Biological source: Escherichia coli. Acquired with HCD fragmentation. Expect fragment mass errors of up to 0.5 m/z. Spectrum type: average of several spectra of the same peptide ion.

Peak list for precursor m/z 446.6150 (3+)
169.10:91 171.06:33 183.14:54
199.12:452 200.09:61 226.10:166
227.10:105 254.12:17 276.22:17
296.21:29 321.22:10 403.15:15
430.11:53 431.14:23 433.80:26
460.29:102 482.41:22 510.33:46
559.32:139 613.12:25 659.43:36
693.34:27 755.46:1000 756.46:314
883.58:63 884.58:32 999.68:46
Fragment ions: 460.29: y3 +WVR | 559.32: y4 +V | 755.46: y6 +PV | 883.58: y7 +K | 613.12: y10^2+ +ILD | 199.12: a2 | 756.46: y6 isotope | 884.58: y7 isotope
Peptide call: LILDKPVVWVR (very strong, 99%)
Molecular formula: C65H108N16O14 | Explained intensity: 71% | Residues whose order the peaks leave open: I2-D4, P6-V7, W9-R11